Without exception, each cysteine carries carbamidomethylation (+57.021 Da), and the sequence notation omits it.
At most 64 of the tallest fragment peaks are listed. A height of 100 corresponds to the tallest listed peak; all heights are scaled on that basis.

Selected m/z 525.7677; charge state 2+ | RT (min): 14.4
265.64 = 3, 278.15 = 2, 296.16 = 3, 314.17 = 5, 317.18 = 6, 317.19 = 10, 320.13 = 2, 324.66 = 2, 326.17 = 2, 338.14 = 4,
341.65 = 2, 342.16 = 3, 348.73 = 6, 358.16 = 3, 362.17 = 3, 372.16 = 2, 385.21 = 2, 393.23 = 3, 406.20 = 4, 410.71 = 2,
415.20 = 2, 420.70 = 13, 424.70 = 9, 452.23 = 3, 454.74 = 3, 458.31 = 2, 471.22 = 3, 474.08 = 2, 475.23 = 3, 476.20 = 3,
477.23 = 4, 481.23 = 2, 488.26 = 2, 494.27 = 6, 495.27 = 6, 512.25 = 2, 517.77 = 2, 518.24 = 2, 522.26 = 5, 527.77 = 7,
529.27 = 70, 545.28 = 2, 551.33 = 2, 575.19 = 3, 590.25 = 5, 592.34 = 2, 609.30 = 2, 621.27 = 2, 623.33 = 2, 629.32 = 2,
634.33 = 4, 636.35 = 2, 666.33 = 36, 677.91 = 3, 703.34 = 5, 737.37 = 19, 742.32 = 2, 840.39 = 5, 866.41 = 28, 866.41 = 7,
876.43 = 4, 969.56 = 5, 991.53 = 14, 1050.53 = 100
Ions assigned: {"317.19": "y3+ +AAR", "529.27": "y5+ +PD", "666.33": "y6+ +H", "737.37": "y7+ +A", "866.41": "y8+ +E", "314.17": "b3+ +ALE", "385.21": "b4+ +A", "522.26": "b5+ +H", "876.43": "b9+", "415.20": "y4-NH3+", "512.25": "y5-NH3+", "324.66": "y6-H2O++", "424.70": "y8-H2O++", "296.16": "b3-H2O+", "494.27": "a5+", "1050.53": "p+", "338.14": "internal EAH"}
Peptide: ALEAHPDAAR
Chance of being right: 99%
Modified residues: none; Intensity explained: 59%; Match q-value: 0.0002; Order taken from the database: A1-L2, P6-D7

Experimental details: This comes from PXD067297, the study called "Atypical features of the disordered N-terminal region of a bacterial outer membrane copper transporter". The sample was obtained from Caulobacter vibrioides NA1000. Conditions of this sample: strain: NA1000; medium: PYE. The digesting enzyme was trypsin. Instrument: timsTOF Pro.